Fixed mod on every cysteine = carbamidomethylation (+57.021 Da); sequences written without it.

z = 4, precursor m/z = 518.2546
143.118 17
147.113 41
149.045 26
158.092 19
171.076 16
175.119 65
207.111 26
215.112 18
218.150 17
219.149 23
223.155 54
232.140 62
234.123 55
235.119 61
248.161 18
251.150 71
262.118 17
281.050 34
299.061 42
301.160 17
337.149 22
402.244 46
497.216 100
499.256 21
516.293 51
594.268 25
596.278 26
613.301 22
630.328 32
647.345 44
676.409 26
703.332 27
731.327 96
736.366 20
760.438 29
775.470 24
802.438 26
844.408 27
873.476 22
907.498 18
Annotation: y1 175.12; y2 232.14; y4 402.24; y6 630.33; b2 251.15; b4 497.22; b5 594.27; b6 731.33; b7 844.41; y1-NH3 158.09; y2-NH3 215.11; y5-NH3 499.26; y6-NH3 613.30; a2 223.16; a6 703.33; int. NF-CO 234.12; int. PH 235.12; int. NF 262.12
Putative peptide: HLMDPHIFTSNFNNGIGR (near certain, 99%)
Chemical formula: C91H136N28O26S | Error: -0.4 ppm | Share of listed intensity explained: 58% | Cleavages seen: 9 of 17 | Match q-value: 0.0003 | Species: Homo sapiens | Precursor neutral mass: 2068.989 Da

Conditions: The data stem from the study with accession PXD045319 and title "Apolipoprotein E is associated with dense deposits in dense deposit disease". Species sampled: Homo sapiens. Conditions of this sample: material: laser-microdissected glomeruli (FFPE kidney biopsy); clinical group: dense deposit disease. Proteins were subjected to digestion with trypsin.